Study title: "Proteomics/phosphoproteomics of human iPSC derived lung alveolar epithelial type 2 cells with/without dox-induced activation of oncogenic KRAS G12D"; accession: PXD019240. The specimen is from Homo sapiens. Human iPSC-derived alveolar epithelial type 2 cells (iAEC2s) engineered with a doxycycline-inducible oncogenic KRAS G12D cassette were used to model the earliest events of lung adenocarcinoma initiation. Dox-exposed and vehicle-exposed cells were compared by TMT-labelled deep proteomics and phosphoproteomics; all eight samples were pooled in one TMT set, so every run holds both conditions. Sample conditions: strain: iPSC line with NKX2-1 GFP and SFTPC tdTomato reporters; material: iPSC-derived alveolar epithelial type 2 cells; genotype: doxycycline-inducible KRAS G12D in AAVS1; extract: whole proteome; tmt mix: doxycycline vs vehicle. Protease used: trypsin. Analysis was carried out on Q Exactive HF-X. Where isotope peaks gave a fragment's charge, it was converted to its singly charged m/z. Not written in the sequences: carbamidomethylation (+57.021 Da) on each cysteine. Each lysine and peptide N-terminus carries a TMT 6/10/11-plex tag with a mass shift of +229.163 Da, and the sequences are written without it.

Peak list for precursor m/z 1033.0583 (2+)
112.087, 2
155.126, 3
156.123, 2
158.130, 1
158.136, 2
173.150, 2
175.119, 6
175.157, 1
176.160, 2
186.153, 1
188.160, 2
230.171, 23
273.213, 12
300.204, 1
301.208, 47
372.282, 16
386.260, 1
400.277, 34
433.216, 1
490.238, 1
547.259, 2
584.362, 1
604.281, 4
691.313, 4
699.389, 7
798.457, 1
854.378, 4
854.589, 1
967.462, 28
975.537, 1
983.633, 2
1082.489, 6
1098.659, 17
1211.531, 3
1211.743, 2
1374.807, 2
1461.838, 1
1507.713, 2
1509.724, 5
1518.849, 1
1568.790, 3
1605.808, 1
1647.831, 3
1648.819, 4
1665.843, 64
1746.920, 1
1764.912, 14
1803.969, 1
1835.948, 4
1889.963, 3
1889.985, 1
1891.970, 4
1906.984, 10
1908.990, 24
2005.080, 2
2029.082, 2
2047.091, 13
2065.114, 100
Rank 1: AVPKEDIYSGGGGGGSR - 0.99
Modified residues: only the fixed ones | Calculated monoisotopic mass: 2064.1006 Da | Precursor error: +0.7 ppm | Backbone bonds with an ion: 14 of 16 | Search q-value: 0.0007 | Species: Homo sapiens | Stretches of unproven order: none
Explained peaks:
112.087, 2 immonium R-NH3
155.126, 3 none
156.123, 2 none
158.130, 1 none
158.136, 2 none
173.150, 2 none
175.119, 6 y1
175.157, 1 none
176.160, 2 none
186.153, 1 none
188.160, 2 none
230.171, 23 intact tag
273.213, 12 a1
300.204, 1 none
301.208, 47 b1
372.282, 16 a2
386.260, 1 none
400.277, 34 b2
433.216, 1 y5
490.238, 1 y6
547.259, 2 y7
584.362, 1 PKE internal
604.281, 4 y8
691.313, 4 y9
699.389, 7 PKED internal
798.457, 1 none
854.378, 4 y10
854.589, 1 b4
967.462, 28 y11
975.537, 1 PKEDIY internal
983.633, 2 b5
1082.489, 6 y12
1098.659, 17 b6
1211.531, 3 y13
1211.743, 2 b7
1374.807, 2 b8
1461.838, 1 b9
1507.713, 2 none
1509.724, 5 none
1518.849, 1 b10
1568.790, 3 y14
1605.808, 1 none
1647.831, 3 y15-H2O
1648.819, 4 y15-NH3
1665.843, 64 y15
1746.920, 1 none
1764.912, 14 y16
1803.969, 1 b15
1835.948, 4 none
1889.963, 3 none
1889.985, 1 none
1891.970, 4 none
1906.984, 10 none
1908.990, 24 none
2005.080, 2 none
2029.082, 2 none
2047.091, 13 none
2065.114, 100 parent